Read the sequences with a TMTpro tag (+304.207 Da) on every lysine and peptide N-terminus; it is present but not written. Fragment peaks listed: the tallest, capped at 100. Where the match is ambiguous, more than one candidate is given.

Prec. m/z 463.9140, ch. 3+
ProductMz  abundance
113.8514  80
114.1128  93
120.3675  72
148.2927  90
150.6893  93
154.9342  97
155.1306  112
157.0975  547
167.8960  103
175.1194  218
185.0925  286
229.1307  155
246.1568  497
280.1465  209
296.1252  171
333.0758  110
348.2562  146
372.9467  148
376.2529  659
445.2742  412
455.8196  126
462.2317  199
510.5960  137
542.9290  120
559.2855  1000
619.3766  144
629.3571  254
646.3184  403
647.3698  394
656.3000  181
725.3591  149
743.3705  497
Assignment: ASPSPSPSEAR
Confidence: 99%
Chemical formula: C52[13C]7H97N15[15N]2O21; Precursor mass error: -1.3 ppm; Matched intensity: 78%; Source protein: Proline-rich transmembrane protein 2 (Prrt2, E9PUL5); Protein's organism: Mus musculus; Precursor neutral mass: 1388.720 Da; Residues the ladder does not order: S2-S4, S8-E9
Ion assignments: [(157.0975, "internal SP-CO"), (175.1194, "y1"), (185.0925, "internal SP"), (229.1307, "y2-NH3"), (246.1568, "y2"), (280.1465, "y5(2+)"), (348.2562, "a1"), (376.2529, "b1"), (445.2742, "b2-H2O"), (462.2317, "y4"), (559.2855, "y5"), (619.3766, "a4"), (629.3571, "b4-H2O"), (646.3184, "y6"), (647.3698, "b4"), (725.3591, "y7-H2O"), (743.3705, "y7")]

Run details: Source species: Mus musculus. Sample conditions: strain: Ts65Dn x B6C3F1 offspring; material: cerebral cortex synaptic fraction; extract: Triton-insoluble synaptic fraction. The digestion used trypsin. Mass spectrometer used: Orbitrap Fusion.